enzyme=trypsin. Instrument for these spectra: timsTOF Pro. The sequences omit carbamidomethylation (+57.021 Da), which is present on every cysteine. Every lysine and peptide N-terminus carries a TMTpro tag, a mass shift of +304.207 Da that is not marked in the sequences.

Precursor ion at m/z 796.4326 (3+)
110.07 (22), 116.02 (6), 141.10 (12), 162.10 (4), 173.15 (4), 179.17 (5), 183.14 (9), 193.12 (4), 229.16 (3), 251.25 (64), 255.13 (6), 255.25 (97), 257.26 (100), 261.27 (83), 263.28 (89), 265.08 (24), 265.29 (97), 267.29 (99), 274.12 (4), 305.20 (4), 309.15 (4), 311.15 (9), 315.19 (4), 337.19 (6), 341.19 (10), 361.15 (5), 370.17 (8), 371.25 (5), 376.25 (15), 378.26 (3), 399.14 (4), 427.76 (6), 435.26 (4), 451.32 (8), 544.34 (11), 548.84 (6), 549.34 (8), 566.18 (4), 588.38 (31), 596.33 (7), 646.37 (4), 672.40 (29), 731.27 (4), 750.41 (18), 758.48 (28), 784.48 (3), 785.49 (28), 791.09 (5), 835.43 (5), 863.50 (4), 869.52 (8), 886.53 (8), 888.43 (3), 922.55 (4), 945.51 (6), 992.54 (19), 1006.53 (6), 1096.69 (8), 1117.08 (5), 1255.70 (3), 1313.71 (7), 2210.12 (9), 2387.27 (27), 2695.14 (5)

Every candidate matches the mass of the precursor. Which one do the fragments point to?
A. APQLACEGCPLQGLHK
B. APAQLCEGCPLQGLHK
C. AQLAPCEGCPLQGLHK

Select B (APAQLCEGCPLQGLHK). b and y ions matched: 11 for A, 13 for B and 11 for C.

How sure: 99%
Labelled peaks:
y(1)	451.32
y(2)	588.38
y(4)	758.48
y(5)	886.53
y(7)	1096.69
y(7)++	548.84
y(9)	1313.71
y(15)++	1006.53
b(1)	376.25
b(3)	544.34
b(4)	672.40
b(5)	785.49
b(6)	945.51
y(5)-NH3	869.52
y(5)-NH3++	435.26
precursor	2387.27
imm. H	110.07